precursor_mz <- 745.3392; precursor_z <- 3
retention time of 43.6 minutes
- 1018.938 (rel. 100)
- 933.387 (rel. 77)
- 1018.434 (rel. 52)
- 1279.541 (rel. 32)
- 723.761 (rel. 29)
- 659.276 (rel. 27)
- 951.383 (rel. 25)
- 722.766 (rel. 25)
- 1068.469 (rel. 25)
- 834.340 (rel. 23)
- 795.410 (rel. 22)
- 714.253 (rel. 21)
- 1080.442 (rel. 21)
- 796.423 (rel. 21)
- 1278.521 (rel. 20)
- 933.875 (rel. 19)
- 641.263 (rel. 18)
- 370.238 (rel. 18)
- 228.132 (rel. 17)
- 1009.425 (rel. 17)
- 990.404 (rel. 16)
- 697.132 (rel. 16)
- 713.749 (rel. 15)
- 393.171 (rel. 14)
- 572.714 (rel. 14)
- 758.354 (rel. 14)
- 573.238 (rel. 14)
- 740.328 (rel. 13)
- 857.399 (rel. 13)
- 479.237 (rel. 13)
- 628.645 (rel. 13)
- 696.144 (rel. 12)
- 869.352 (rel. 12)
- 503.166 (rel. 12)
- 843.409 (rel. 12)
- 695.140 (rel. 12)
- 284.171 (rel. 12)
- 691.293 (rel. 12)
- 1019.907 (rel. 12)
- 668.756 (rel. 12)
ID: VVGLGAAC[Carbamidomethyl]EVAQQEMEYDHK
Assignment confidence: 0.90
Mods: carbamidomethylation on C8; Monoisotopic mass: 2233.0144 Da; Precursor error: -8.3 ppm; Intensity explained: 41%; Bond coverage: 8 of 19; Observed mass: 2232.996 Da; Specificity: one end was not made by the enzyme; Stretches of unproven order: G3-L4, G5-A6, A7-E9, A11-Q13, E14-M15, E16-D18, H19-K20
Peak identities: y2 at 284.171, y5 at 691.293, y7 at 951.383, y10 at 1278.521, y14²⁺ at 869.352, y16²⁺ at 933.387, y18²⁺ at 1018.434, b9 at 857.399, y18-H2O²⁺ at 1009.425, internal GLG at 228.132, y18²⁺ isotope at 1018.938

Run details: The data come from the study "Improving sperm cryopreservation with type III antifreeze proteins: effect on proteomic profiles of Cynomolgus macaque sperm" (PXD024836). Experimental condition: organism: Macaca fascicularis; material: sperm. The peptides come from proteins digested with trypsin. The peptides were measured on timsTOF Pro.